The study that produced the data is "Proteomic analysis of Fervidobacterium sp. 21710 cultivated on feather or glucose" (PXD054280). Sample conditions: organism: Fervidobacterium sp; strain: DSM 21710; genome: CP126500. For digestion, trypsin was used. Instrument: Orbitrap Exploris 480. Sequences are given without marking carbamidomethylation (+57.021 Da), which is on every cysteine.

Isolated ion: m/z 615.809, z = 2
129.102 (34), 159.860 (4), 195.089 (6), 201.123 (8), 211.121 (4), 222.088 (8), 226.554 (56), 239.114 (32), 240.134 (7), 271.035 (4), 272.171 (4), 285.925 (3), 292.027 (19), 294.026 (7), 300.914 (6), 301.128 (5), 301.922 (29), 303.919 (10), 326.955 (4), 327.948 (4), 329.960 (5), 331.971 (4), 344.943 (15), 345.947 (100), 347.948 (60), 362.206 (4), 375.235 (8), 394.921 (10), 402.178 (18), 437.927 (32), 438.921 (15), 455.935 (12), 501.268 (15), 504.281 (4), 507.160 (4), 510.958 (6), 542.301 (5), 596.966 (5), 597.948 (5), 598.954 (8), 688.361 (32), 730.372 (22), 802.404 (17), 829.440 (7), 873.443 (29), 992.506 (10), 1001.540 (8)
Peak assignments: y_1-H2O at 129.102, b_2 at 239.114, y_7 at 730.372, b_3 at 402.178, y_9 at 992.506, y_8 at 829.440, y_3 at 362.206, y_5 at 504.281, a_2 at 211.121
Peptide call: THYVPEAANTK (85%) / anything else (15%)
Calculated mass: 1229.6041 Da
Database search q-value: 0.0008
Specificity: one end was not made by the enzyme
Stretches of unproven order: T1-H2, P5-E6, N9-K11